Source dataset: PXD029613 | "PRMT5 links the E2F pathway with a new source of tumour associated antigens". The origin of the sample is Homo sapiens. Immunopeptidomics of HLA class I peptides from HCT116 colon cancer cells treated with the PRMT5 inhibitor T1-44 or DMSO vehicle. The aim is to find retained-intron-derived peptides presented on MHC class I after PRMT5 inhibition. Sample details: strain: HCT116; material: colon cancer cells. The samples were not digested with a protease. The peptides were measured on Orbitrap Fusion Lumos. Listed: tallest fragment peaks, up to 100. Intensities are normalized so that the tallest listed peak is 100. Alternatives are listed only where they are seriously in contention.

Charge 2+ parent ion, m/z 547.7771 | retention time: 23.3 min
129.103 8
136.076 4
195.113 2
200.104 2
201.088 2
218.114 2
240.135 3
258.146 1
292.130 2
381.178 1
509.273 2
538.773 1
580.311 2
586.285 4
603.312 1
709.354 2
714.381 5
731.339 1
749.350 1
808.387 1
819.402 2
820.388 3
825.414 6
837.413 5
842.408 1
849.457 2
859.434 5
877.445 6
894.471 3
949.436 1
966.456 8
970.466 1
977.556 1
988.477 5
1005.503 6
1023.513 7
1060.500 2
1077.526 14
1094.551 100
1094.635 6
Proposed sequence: KEQEAKYQA
Reliability: 99%
Chemical formula: C47H75N13O17; Intensity explained: 74%; Source protein: Synaptosomal-associated protein 29 (SNAP29, O95721); Location: 154-162; Protein's organism: Homo sapiens; Measured neutral mass: 1093.540 Da
Peak identities: precursor (1094.551); y8 (966.456); b7 (877.445); b8 (1005.503); b6 (714.381); b7-H2O (859.434); y7 (837.413); b8-NH3 (988.477); b5 (586.285); Imm-Y (136.076); y7-NH3 (820.388); b2-H2O (240.135); y5 (580.311); y6 (709.354); y2-NH3 (201.088); y2-H2O (200.104); y2 (218.114); y4 (509.273); y7-H2O (819.402); y3 (381.178); precursor-H2O++ (538.773); y8-NH3 (949.436); b2 (258.146)